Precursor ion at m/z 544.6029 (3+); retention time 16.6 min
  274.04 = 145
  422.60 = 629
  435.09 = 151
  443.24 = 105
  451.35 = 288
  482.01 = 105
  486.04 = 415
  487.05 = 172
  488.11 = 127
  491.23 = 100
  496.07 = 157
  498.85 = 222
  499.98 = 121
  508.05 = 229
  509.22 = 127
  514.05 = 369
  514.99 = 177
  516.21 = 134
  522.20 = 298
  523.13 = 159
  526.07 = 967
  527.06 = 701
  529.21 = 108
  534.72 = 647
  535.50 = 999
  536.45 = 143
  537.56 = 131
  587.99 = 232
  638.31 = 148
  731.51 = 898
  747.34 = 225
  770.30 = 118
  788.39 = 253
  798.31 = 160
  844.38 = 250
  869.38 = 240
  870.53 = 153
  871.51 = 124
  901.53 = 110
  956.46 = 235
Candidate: AVSAEC(cam)LGPPLDSSTK (high)
Modified residues: carbamidomethylation on C6
Molecular formula: C68H114N18O26S
Backbone bonds with an ion: 5 of 15
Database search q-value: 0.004
Measured neutral mass: 1630.787 Da
Residues whose order the peaks leave open: A1-E5, P10-K16
Labelled peaks: 747.34 [y7] | 844.38 [y8] | 901.53 [y9] | 451.35 [y9^2] | 508.05 [y10^2] | 587.99 [y11^2] | 788.39 [b8] | 443.24 [b9^2] | 422.60 [y8^2 or y4] | 731.51 [y14^2 or b7]

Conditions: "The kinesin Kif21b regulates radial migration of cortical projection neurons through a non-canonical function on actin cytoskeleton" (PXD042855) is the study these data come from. Source species: Mus musculus. Conditions of this sample: material: brain cortex; time: embryonic day 18. Digest: trypsin. For these measurements the instrument was Orbitrap Exploris 480 and fragmentation was done by CID. Fragment m/z values are accurate only to about 0.5.